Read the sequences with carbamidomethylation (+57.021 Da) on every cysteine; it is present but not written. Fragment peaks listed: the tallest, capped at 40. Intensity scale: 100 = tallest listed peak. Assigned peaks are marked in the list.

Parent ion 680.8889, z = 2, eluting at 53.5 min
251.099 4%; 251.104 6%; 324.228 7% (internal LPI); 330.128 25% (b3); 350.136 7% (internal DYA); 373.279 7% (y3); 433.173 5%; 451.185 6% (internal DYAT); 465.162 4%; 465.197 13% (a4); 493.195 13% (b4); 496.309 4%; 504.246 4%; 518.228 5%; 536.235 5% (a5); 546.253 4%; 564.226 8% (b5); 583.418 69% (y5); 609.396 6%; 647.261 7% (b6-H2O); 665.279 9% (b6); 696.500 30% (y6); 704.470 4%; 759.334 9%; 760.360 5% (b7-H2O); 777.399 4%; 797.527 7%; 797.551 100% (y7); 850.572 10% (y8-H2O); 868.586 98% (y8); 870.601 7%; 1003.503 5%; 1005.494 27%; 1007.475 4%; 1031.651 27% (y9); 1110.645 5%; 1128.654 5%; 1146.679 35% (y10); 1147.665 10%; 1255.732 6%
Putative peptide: N(deam)VDYATLPIIIK, near certain
Calculated mass: 1359.7650 Da; Explained intensity: 78%; Bond coverage: 7 of 11; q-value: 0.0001; Observed mass: 1359.763 Da; Residues the ladder does not order: N1-V2, P8-I9, I10-K12

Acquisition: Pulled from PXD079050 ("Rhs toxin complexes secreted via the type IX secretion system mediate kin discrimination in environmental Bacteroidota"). Derived from Chryseobacterium nematophagum. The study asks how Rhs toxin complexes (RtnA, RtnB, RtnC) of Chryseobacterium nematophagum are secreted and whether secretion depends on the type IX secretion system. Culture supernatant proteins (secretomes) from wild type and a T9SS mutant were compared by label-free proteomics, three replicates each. Recorded for this sample: material: culture supernatant (secreted proteins); genotype: wild type; time: overnight culture; extract: TCA precipitation. Digestion: trypsin. Recorded on timsTOF HT.